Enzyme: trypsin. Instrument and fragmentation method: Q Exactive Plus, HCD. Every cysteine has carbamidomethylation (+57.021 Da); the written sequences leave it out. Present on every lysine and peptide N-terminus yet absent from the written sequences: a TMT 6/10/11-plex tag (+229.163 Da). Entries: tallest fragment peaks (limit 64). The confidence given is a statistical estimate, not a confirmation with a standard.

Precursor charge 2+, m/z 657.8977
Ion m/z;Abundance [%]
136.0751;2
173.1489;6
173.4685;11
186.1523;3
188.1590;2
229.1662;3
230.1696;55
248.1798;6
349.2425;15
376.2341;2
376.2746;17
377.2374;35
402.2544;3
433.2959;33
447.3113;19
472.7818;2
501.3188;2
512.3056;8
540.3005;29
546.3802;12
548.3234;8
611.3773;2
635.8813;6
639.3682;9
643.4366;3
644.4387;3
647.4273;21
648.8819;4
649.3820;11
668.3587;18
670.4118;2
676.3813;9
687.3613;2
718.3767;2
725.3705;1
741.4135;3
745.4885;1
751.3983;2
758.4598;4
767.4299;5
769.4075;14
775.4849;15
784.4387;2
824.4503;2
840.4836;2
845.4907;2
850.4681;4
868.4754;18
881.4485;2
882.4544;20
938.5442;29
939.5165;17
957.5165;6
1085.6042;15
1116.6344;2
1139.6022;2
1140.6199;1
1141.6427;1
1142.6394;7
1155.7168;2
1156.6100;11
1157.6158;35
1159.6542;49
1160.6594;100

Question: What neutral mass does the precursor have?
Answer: From (m/z − 1.00728) × 2 we get 1313.781 Da.

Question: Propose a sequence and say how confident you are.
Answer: FYQTVAK
Confidence: high

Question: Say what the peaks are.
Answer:
m/z 136.0751: immonium Y
m/z 230.1696: whole tag
m/z 349.2425: a1
m/z 376.2746: y1
m/z 377.2374: b1
m/z 447.3113: y2
m/z 512.3056: a2
m/z 540.3005: b2
m/z 546.3802: y3
m/z 647.4273: y4
m/z 648.8819: p-H2O²⁺
m/z 649.3820: p-NH3²⁺
m/z 668.3587: b3
m/z 741.4135: a4
m/z 751.3983: b4-H2O
m/z 758.4598: y5-NH3
m/z 769.4075: b4
m/z 775.4849: y5
m/z 840.4836: a5
m/z 850.4681: b5-H2O
m/z 868.4754: b5
m/z 938.5442: y6
m/z 939.5165: b6
Probably mixed in: FYVQDGK [z=2] - y2 433.2959, y3 548.3234, b3 639.3682, y4 676.3813, b4 767.4299, b5 882.4544